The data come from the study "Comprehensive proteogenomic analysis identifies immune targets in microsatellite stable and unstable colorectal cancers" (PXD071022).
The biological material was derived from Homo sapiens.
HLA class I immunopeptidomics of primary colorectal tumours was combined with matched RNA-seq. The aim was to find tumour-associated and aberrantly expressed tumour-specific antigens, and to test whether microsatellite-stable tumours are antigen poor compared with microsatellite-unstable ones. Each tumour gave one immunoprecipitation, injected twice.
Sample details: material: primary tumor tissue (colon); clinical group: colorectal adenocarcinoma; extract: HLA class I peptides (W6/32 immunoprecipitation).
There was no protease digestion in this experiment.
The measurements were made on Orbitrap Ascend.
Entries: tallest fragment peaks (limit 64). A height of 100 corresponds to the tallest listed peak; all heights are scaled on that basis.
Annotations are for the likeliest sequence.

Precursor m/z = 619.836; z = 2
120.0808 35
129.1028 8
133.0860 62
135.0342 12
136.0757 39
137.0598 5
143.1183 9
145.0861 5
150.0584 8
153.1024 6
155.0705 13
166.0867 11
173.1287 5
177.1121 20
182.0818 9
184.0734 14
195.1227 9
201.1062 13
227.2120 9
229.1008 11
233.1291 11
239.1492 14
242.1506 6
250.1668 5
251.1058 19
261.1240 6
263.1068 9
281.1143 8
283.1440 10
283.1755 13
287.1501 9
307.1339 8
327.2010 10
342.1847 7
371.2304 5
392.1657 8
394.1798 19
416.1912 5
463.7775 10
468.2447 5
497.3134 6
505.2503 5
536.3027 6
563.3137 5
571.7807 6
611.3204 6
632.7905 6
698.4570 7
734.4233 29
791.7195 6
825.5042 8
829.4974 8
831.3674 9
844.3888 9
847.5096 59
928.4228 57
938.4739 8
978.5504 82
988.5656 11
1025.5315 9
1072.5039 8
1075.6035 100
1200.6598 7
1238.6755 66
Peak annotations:
* 150.0584 = y1 +M
* 251.1058 = y2 +T
* 734.4233 = y6
* 847.5096 = y7 +L
* 978.5504 = y8 +M
* 1075.6035 = y9 +P
* 261.1240 = b2 +YP
* 392.1657 = b3 +M
* 505.2503 = b4 +L
* 988.5656 = b8
* 829.4974 = y7-H2O
* 536.3027 = b9-H2O²⁺
* 233.1291 = a2
* 611.3204 = precursor-NH3²⁺
* 342.1847 = int(PML)
* 136.0757 = immonium Y
Candidate sequences:
* YPMLIRTITM (0.99)
Molecular formula: C56H95N13O14S2
Calculated monoisotopic mass: 1237.6563 Da
Bond coverage: 6 of 9
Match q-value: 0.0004
Protein match: DnaJ homolog subfamily C member 13 (DNAJC13, O75165)
Species: Homo sapiens
Measured neutral mass: 1237.657 Da
Residues the ladder does not order: I5-I8